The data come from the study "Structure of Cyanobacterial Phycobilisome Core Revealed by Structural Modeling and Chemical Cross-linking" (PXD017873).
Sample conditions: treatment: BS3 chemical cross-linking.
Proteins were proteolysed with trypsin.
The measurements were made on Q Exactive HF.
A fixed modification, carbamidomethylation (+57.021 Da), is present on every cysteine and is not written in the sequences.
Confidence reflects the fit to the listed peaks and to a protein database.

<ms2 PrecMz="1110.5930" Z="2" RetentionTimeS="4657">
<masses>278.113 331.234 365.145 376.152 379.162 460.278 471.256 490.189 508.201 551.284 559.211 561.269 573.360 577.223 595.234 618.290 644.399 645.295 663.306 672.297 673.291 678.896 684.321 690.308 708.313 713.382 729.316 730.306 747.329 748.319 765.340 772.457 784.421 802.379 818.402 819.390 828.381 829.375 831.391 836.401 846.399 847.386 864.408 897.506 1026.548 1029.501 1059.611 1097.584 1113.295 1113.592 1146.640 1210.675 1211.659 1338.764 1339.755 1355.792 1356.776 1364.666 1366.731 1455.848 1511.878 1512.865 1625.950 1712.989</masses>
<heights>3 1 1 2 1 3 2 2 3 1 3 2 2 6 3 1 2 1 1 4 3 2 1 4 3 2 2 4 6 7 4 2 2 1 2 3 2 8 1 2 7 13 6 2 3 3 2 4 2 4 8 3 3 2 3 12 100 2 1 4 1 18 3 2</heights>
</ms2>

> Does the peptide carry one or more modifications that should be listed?
Yes, it has deamidation on Q18.

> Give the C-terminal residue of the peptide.
Lysine, written K.

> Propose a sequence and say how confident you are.
ETYNSLGVPISSTVQAIQ[Deamidated]AIK, 99%

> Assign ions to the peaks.
m/z 331.234: y3 +AIK
m/z 460.278: y4 +Q[Deamidated]
m/z 573.360: y5 +I
m/z 644.399: y6 +A
m/z 772.457: y7 +Q
m/z 1059.611: y10 +STV
m/z 1146.640: y11 +S
m/z 1356.776: y13 +PI
m/z 678.896: y13++
m/z 1455.848: y14 +V
m/z 1512.865: y15 +G
m/z 1625.950: y16 +L
m/z 1712.989: y17 +S
m/z 508.201: b4
m/z 595.234: b5 +S
m/z 708.313: b6 +L
m/z 765.340: b7 +G
m/z 864.408: b8 +V
m/z 1338.764: y13-H2O
m/z 1339.755: y13-NH3
m/z 376.152: b3-H2O
m/z 490.189: b4-H2O
m/z 577.223: b5-H2O
m/z 690.308: b6-H2O
m/z 747.329: b7-H2O
m/z 748.319: b7-NH3
m/z 846.399: b8-H2O
m/z 847.386: b8-NH3
m/z 278.113: int YN
m/z 365.145: int YNS
m/z 379.162: int TYN

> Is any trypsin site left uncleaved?
Count: 0.

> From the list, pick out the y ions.
y3, y4, y5, y6, y7, y10, y11, y13, y14, y15, y16 and y17.

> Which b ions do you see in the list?
b4, b5, b6, b7 and b8.